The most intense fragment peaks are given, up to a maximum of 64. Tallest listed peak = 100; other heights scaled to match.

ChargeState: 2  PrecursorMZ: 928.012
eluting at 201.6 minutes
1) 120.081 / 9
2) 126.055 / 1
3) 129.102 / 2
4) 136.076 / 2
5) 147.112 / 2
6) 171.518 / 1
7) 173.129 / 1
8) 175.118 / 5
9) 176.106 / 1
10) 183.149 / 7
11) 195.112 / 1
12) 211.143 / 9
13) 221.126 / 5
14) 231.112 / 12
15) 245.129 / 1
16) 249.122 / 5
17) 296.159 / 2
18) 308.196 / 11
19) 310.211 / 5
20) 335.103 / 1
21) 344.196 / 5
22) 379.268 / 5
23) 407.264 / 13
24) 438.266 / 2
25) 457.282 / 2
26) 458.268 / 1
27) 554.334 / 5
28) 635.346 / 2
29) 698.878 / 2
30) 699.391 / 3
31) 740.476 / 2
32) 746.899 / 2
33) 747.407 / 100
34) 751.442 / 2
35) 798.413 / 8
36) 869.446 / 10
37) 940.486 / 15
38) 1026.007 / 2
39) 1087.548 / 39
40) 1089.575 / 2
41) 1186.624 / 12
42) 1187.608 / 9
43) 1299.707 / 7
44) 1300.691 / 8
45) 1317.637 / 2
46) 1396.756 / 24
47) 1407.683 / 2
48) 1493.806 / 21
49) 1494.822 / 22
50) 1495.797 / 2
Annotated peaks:
- y13++, 747.41
- y9, 1087.55
- y12, 1396.76
- y13, 1493.81
- y8, 940.49
- int. PPLV, 407.26
- b2-H2O, 231.11
- y10, 1186.62
- int. LPP, 308.20
- y7, 869.45
- int. LP, 211.14
- Imm-F, 120.08
- y6, 798.41
- int. LP-CO, 183.15
- y11, 1299.71
- b2, 249.12
- y1, 175.12
- int. PLV, 310.21
- b3-H2O, 344.20
- a2, 221.13
- int. PPLVF, 554.33
- y12++, 698.88
- Imm-Y, 136.08
- y5, 635.35
- int. PP, 195.11
Best hit: FTLPPLVFAAYQ[+0.9840]LAFR [secure]
Formula: C93H135N19O21
Calculated mass: 1854.0080 Da
Bonds covered: 11 of 15
From protein: Vacuolar protein sorting-associated protein 35 (VPS35, Q96QK1)
Residues: 527-542
Measured neutral mass: 1854.009 Da

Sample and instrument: Species sampled: Homo sapiens. Recorded for this sample: run type: fraction series; strain: HEK293; material: cells; dose: 1 mg peptide; fraction: 06. The digesting enzyme was trypsin. Precursor fragmentation: HCD.